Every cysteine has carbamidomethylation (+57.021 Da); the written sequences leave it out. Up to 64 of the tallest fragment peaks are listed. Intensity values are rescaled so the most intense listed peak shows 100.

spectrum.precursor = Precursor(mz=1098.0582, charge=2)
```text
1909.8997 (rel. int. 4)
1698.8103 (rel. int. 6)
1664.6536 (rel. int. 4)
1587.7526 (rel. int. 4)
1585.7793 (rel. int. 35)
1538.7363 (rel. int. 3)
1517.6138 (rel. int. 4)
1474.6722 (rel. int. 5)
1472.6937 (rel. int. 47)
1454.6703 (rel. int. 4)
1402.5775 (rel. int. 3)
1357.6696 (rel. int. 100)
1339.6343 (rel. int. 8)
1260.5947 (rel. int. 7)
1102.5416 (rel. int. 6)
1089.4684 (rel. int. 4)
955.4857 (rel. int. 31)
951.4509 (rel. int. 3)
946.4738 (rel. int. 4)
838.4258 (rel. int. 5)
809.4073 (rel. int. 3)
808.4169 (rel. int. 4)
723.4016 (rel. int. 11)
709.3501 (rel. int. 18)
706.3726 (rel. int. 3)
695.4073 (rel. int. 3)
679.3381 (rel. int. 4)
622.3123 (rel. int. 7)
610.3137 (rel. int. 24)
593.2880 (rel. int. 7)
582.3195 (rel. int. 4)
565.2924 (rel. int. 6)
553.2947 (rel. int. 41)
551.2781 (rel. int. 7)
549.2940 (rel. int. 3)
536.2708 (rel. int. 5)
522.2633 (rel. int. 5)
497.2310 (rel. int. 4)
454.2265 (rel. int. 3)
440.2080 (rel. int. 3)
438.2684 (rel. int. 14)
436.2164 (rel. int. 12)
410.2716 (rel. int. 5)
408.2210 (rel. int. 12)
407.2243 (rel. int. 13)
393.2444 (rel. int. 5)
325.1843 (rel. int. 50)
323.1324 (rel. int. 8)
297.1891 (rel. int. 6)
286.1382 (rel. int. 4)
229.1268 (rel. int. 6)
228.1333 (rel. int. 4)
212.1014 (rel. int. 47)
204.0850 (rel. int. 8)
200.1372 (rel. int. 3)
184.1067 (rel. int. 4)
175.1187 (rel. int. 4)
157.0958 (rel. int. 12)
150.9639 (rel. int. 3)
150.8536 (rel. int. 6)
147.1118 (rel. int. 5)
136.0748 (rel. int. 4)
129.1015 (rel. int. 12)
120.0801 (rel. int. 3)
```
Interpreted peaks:
ion	m/z
immonium F	120.08
a2	129.10
immonium Y	136.07
y1	147.11
b2	157.10
int. PN-CO	184.11
int. NI-CO	200.14
int. PN	212.10
int. NI	228.13
b3	286.14
int. PNI	325.18
y3	407.22
int. PNII	438.27
int. VEPN	440.21
int. EPNI	454.23
b5	497.23
y5	551.28
int. PNIID	553.29
a6	582.32
b6-NH3	593.29
b6	610.31
y6	622.31
y13(2+)	679.34
a7	695.41
b7-NH3	706.37
y7	709.35
b7	723.40
y8	808.42
b8	838.43
y18-H2O(2+)	946.47
y9	955.49
y10	1102.54
y13	1357.67
y14-H2O	1454.67
y14	1472.69
y15	1585.78
Putative peptide: GVEPNIIDPGTFFVSAGSPYK
P(correct): 99%
PTMs: none
Error: +3.3 ppm
Protein: NADP-dependent oxidoreductase domain-containing protein (AXG93_369s1240, A0A176VSN9)
Residues: 293-313
Measured neutral mass: 2194.102 Da
Stretches of unproven order: G1-V2, P4-N5, P9-T11, G17-S18, P19-Y20

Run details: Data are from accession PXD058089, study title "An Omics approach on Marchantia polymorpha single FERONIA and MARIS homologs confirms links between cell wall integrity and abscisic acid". The specimen is from Marchantia polymorpha. Recorded for this sample: run type: fraction series; material: thallus with rhizoids; pooled conditions: Tak-1, Tak-2, Mpfer-1, Mpmri-1; extract: strong cation exchange fractionation; fraction: SCX fraction 6. The proteins were cleaved with trypsin. For these measurements the instrument was Q Exactive Plus and fragmentation was done by HCD.